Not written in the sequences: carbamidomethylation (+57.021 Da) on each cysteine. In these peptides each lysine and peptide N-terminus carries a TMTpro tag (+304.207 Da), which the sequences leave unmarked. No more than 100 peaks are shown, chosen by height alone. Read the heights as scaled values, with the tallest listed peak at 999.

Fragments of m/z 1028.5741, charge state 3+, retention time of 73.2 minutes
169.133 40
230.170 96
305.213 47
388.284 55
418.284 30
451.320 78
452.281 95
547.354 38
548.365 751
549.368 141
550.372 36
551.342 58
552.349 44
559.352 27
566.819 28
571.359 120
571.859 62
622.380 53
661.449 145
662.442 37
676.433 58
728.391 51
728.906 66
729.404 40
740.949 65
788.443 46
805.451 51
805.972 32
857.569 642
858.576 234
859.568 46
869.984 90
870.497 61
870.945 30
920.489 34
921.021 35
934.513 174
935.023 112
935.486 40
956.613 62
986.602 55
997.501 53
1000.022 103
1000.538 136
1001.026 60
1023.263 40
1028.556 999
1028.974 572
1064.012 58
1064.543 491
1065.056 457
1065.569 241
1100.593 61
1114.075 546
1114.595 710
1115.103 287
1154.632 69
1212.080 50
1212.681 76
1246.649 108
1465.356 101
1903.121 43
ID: FVASKPLEEEEMEVPVLPK
Conf.: 99%
Formula: C123[13C]21H234N24[15N]6O40S
Theoretical neutral mass: 3082.7446 Da
Intensity explained: 45%
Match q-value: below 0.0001
Protein: Nuclear pore complex protein Nup153 (NUP153, P49790)
Organism: Homo sapiens
Measured neutral mass: 3082.700 Da
Order taken from the database: S4-K5, P6-L7, P15-V16
Fragment annotation:
tag ion: 305.213
y1+: 451.320
b1+: 452.281
y2+: 548.365
y2+ isotope: 549.368
y2+ 2nd isotope: 550.372
b2+: 551.342
b5++: 571.359
b5++ isotope: 571.859
b3+: 622.380
y3+: 661.449
b7++: 676.433
y10-H2O++: 728.906
y10-H2O++ isotope: 729.404
b8++: 740.949
b9++: 805.451
y5+: 857.569
y5+ isotope: 858.576
b10++: 869.984
b11++: 934.513
b12++: 1000.022
b13++: 1064.543
b14++: 1114.075

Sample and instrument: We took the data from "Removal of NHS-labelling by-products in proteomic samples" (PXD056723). Organisms in this study: Homo sapiens and Bos taurus. Recorded for this sample: strain: Expi293; material: cell line tryptic peptides; treatment: Tris quench. The peptides result from digestion with trypsin. Tandem mass spectra were obtained on Orbitrap Ascend by means of HCD fragmentation.